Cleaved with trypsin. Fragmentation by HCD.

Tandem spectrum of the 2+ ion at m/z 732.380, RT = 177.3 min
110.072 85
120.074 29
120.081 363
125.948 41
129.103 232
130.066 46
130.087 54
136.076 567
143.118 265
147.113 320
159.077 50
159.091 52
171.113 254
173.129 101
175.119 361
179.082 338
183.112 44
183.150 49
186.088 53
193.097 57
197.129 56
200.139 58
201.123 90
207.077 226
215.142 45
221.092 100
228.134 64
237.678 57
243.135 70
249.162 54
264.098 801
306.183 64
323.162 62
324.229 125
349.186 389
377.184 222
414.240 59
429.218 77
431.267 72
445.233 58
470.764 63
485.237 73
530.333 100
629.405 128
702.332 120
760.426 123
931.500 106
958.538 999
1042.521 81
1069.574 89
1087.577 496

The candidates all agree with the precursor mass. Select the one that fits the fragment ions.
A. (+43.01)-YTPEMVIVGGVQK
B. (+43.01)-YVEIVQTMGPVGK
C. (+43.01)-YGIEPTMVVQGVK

Option C, (+43.01)-YGIEPTMVVQGVK. A count of matched b and y ions gives 3 for A, 2 for B and 10 for C.

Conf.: confident, 99%
What each peak is: 147.113 -> y(1) +K | 431.267 -> y(4) +QGV | 530.333 -> y(5) +V | 629.405 -> y(6) +V | 760.426 -> y(7) +M | 958.538 -> y(9) +PT | 1087.577 -> y(10) +E | 207.077 -> b(1) +(+43.01)-Y | 264.098 -> b(2) +G | 377.184 -> b(3) +I | 129.103 -> y(1)-H2O | 130.087 -> y(1)-NH3 | 414.240 -> y(4)-NH3 | 470.764 -> y(9)-H2O 2+ | 1069.574 -> y(10)-H2O | 179.082 -> a(1) | 349.186 -> a(3) | 143.118 -> internal GI-CO | 171.113 -> internal GI | 186.088 -> internal QG | 200.139 -> internal VQ-CO | 228.134 -> internal VQ | 243.135 -> internal IE | 429.218 -> internal PTMV | 136.076 -> Y immonium